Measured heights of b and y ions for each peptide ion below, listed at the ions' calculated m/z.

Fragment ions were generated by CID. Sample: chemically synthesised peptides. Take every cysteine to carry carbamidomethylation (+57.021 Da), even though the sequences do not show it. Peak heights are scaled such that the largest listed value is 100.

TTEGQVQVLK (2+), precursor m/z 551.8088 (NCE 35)
203.103,22 = b2 | 260.197,33 = y2 | 332.145,7 = b3 | 359.265,36 = y3 | 386.240,2 = y7++ |
389.167,4 = b4 | 450.761,29 = y8++ | 487.324,64 = y4 | 501.285,20 = y9++ | 517.225,18 = b5 |
586.392,43 = y5 | 616.294,16 = b6 | 714.451,13 = y6 | 744.352,16 = b7 | 771.472,75 = y7 |
843.421,25 = b8 | 900.515,100 = y8 | 956.505,30 = b9 | 1001.563,1 = y9

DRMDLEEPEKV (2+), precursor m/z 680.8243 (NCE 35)
246.181,7 = y2 | 272.135,1 = b2 | 301.163,1 = y5++ | 316.147,1 = b5++ | 375.224,1 = y3 |
380.668,1 = b6++ | 403.176,3 = b3 | 422.227,1 = y7++ | 445.190,1 = b7++ | 472.277,29 = y4 |
479.740,1 = y8++ | 493.716,1 = b8++ | 518.203,19 = b4 | 545.260,1 = y9++ | 558.237,1 = b9++ |
601.319,10 = y5 | 622.285,3 = b10++ | 623.311,32 = y10++ | 631.287,31 = b5 | 730.362,2 = y6 |
760.329,37 = b6 | 843.446,13 = y7 | 889.372,100 = b7 | 958.473,1 = y8 | 986.425,3 = b8 |
1089.513,3 = y9 | 1115.467,49 = b9 | 1243.562,2 = b10 | 1245.614,1 = y10

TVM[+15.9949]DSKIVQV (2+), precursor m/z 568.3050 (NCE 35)
201.123,12 = b2 | 246.145,20 = y2 | 337.216,1 = y6++ | 345.213,9 = y3 | 348.159,5 = b3 |
396.202,3 = b7++ | 445.736,9 = b8++ | 458.297,3 = y4 | 463.186,8 = b4 | 468.247,59 = y8++ |
509.766,100 = b9++ | 550.218,95 = b5 | 586.392,3 = y5 | 673.424,5 = y6 | 678.313,6 = b6 |
788.451,17 = y7 | 791.397,20 = b7 | 890.465,65 = b8 | 935.487,42 = y8 | 1018.524,7 = b9 |
1034.555,1 = y9

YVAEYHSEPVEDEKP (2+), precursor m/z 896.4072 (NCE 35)
263.139,1 = b2 | 334.176,3 = b3 | 373.208,23 = y3 | 463.219,7 = b4 | 488.235,14 = y4 |
490.211,14 = b8++ | 583.770,3 = y10++ | 617.278,8 = y5 | 626.282,7 = b5 | 665.302,12 = y11++ |
710.307,8 = b12++ | 729.823,17 = y12++ | 763.341,49 = b6 | 765.341,39 = y13++ | 774.828,34 = b13++ |
813.399,65 = y7 | 838.876,88 = b14++ | 850.373,27 = b7 | 942.441,12 = y8 | 979.416,100 = b8 |
1029.474,34 = y9 | 1076.468,2 = b9 | 1166.532,54 = y10 | 1175.537,45 = b10 | 1304.579,74 = b11 |
1329.596,11 = y11 | 1419.606,47 = b12 | 1458.638,2 = y12 | 1548.649,81 = b13 | 1676.744,5 = b14

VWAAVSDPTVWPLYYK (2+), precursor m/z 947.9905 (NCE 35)
286.155,3 = b2 | 310.176,7 = y2 | 357.192,9 = b3 | 428.229,15 = b4 | 473.239,7 = y3 |
527.298,26 = b5 | 535.289,1 = y8++ | 586.324,2 = y4 | 614.330,7 = b6 | 683.376,85 = y5 |
729.357,27 = b7 | 734.380,1 = y12++ | 805.417,7 = y14++ | 826.409,1 = b8 | 869.456,100 = y6 |
898.456,2 = y15++ | 927.457,6 = b9 | 968.524,3 = y7 | 1026.526,52 = b10 | 1069.572,3 = y8 |
1166.625,80 = y9 | 1212.605,39 = b11 | 1281.651,30 = y10 | 1309.658,1 = b12 | 1368.683,65 = y11 |
1422.742,4 = b13 | 1467.752,13 = y12 | 1538.789,6 = y13 | 1585.805,11 = b14 | 1609.826,6 = y14 |
1748.868,2 = b15

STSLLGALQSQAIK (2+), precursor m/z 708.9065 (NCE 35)
260.197,5 = y2 | 276.119,1 = b3 | 331.234,9 = y3 | 389.203,5 = b4 | 394.237,1 = y7++ |
458.267,1 = y9++ | 459.293,18 = y4 | 502.287,16 = b5 | 514.809,3 = y10++ | 546.325,37 = y5 |
559.309,3 = b6 | 571.351,4 = y11++ | 614.867,9 = y12++ | 630.346,12 = b7 | 665.390,1 = y13++ |
674.383,40 = y6 | 743.430,12 = b8 | 787.467,36 = y7 | 858.504,20 = y8 | 871.488,16 = b9 |
915.526,100 = y9 | 958.520,14 = b10 | 1028.610,20 = y10 | 1086.579,8 = b11 | 1141.694,2 = y11 |
1157.616,8 = b12 | 1228.726,1 = y12 | 1270.700,24 = b13

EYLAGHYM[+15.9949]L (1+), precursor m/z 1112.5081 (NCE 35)
442.201,4 = y3 | 477.234,3 = b4 | 579.260,22 = y4 | 636.281,26 = y5 | 671.315,54 = b6 |
707.318,29 = y6 | 820.402,40 = y7 | 834.378,100 = b7 | 981.413,63 = b8 | 983.466,11 = y8

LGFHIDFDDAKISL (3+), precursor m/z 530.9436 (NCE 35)
171.113,2 = b2 | 219.134,8 = y2 | 228.124,1 = b4++ | 266.179,1 = y5++ | 318.181,1 = b3 |
323.692,7 = y6++ | 332.218,4 = y3 | 342.179,9 = b6++ | 381.206,8 = y7++ | 415.713,8 = b7++ |
454.740,12 = y8++ | 455.240,11 = b4 | 460.313,23 = y4 | 473.227,100 = b8++ | 531.350,1 = y5 |
566.259,7 = b10++ | 568.324,9 = b5 | 630.306,13 = b11++ | 637.325,1 = y11++ | 646.377,57 = y6 |
683.351,19 = b6 | 686.848,30 = b12++ | 710.859,19 = y12++ | 730.364,77 = b13++ | 739.370,45 = y13++ |
761.404,21 = y7 | 830.420,13 = b7 | 908.472,4 = y8 | 945.446,8 = b8 | 1023.499,1 = y9 |
1060.473,3 = b9 | 1131.510,4 = b10 | 1136.583,1 = y10 | 1259.605,1 = b11

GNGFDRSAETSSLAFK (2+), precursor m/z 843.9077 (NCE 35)
294.181,24 = y2 | 365.218,19 = y3 | 376.162,1 = b4 | 403.183,1 = b8++ | 477.251,2 = y9++ |
478.302,10 = y4 | 491.188,4 = b5 | 518.228,8 = b10++ | 520.767,2 = y10++ | 561.744,3 = b11++ |
565.334,23 = y5 | 598.817,65 = y11++ | 605.260,4 = b12++ | 647.290,25 = b6 | 652.366,24 = y6 |
661.802,10 = b13++ | 697.321,22 = b14++ | 734.322,11 = b7 | 753.414,42 = y7 | 758.376,23 = y14++ |
770.855,7 = b15++ | 805.359,15 = b8 | 815.397,7 = y15++ | 882.457,11 = y8 | 934.401,47 = b9 |
953.494,9 = y9 | 1035.449,16 = b10 | 1040.526,25 = y10 | 1122.481,14 = b11 | 1196.627,13 = y11 |
1209.513,15 = b12 | 1311.654,2 = y12 | 1322.597,48 = b13 | 1393.634,100 = b14 | 1458.722,1 = y13 |
1515.744,1 = y14 | 1540.703,38 = b15

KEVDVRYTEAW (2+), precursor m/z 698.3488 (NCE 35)
205.097,4 = y1 | 258.145,6 = b2 | 276.134,9 = y2 | 286.158,1 = b5++ | 357.213,6 = b3 |
364.208,1 = b6++ | 405.177,1 = y3 | 413.198,1 = y6++ | 445.740,1 = b7++ | 472.240,38 = b4 |
496.264,3 = b8++ | 506.225,2 = y4 | 520.246,2 = y8++ | 560.785,30 = b9++ | 571.309,5 = b5 |
596.304,100 = b10++ | 634.301,1 = y10++ | 669.288,3 = y5 | 727.410,8 = b6 | 825.389,16 = y6 |
890.473,6 = b7 | 924.457,72 = y7 | 991.521,6 = b8 | 1039.484,22 = y8 | 1120.563,15 = b9 |
1138.553,36 = y9 | 1191.600,15 = b10 | 1267.595,36 = y10

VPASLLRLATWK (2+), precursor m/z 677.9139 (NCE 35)
197.128,1 = b2 | 268.166,1 = b3 | 333.192,9 = y2 | 355.198,1 = b4 | 369.237,2 = b7++ |
387.735,1 = y6++ | 425.779,1 = b8++ | 434.240,10 = y3 | 444.277,1 = y7++ | 461.298,1 = b9++ |
468.282,1 = b5 | 500.819,1 = y8++ | 505.277,4 = y4 | 511.821,1 = b10++ | 544.335,6 = y9++ |
579.853,5 = y10++ | 581.366,2 = b6 | 604.861,3 = b11++ | 618.361,5 = y5 | 628.380,100 = y11++ |
737.467,7 = b7 | 774.462,9 = y6 | 850.551,5 = b8 | 887.546,14 = y7 | 921.588,21 = b9 |
1000.630,5 = y8 | 1022.636,19 = b10 | 1087.662,8 = y9 | 1158.699,11 = y10 | 1208.715,12 = b11 |
1255.752,2 = y11

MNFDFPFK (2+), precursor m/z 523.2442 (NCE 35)
147.113,1 = y1 | 246.091,33 = b2 | 269.655,1 = y4++ | 294.181,3 = y2 | 391.234,22 = y3 |
393.159,11 = b3 | 400.703,4 = y6++ | 457.724,4 = y7++ | 508.186,11 = b4 | 538.302,24 = y4 |
653.329,26 = y5 | 655.254,8 = b5 | 752.307,1 = b6 | 800.398,100 = y6 | 899.376,2 = b7 |
914.441,39 = y7

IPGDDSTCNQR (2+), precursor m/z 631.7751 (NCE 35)
211.144,1 = b2 | 268.166,1 = b3 | 303.178,1 = y2 | 339.653,1 = y5++ | 383.169,1 = y6++ |
383.193,1 = b4 | 417.220,1 = y3 | 440.683,1 = y7++ | 498.196,3 = y8++ | 498.219,3 = b5 |
526.707,1 = y9++ | 575.233,100 = y10++ | 577.251,3 = y4 | 585.251,1 = b6 | 678.299,3 = y5 |
686.299,1 = b7 | 765.331,8 = y6 | 846.330,1 = b8 | 880.358,5 = y7 | 960.373,1 = b9 |
995.385,2 = y8 | 1052.406,9 = y9 | 1088.431,1 = b10 | 1149.459,2 = y10